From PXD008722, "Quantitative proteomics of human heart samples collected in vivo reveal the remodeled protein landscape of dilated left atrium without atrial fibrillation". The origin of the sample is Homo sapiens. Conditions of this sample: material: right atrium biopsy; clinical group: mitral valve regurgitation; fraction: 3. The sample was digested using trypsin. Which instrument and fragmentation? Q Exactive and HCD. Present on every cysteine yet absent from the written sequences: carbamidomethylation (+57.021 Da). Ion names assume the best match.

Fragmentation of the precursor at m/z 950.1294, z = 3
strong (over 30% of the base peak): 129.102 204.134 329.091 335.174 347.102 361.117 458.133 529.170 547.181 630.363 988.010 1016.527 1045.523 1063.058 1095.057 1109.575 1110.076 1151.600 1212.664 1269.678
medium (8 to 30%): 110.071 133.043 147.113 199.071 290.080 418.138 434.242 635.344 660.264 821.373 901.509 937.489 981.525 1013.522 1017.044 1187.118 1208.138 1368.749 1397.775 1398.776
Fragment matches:
m/z 129.102: y1-18
m/z 133.043: Imm-C(cam)
m/z 147.113: y1
m/z 290.080: internal CE
m/z 329.091: b3-18
m/z 347.102: b3
m/z 361.117: internal CEA
m/z 418.138: internal GCEA
m/z 458.133: b4-18
m/z 529.170: b5-18
m/z 547.181: b5
m/z 635.344: y11^2
m/z 660.264: b6
m/z 901.509: y7
m/z 937.489: y17^2
m/z 988.010: y18^2
m/z 1013.522: y19-64^2
m/z 1016.527: y8
m/z 1045.523: y19^2
m/z 1063.058: y20-64^2
m/z 1095.057: y20^2
m/z 1151.600: y21^2
m/z 1187.118: y22^2
m/z 1212.664: y10
m/z 1269.678: y11
m/z 1368.749: y12
Best match: EGCEAIVDTGTSLM[Oxidation]VGPVDEVRELQK, 99%
Modifications: oxidation on M14 | Molecular formula: C118H198N32O45S2 | Theoretical neutral mass: 2847.3630 Da | Precursor error: +1.2 ppm | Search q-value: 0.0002 | Taxon: Homo sapiens | Neutral mass: 2847.366 Da | Order taken from the database: E1-C3, G10-M14, P17-V18, E20-Q25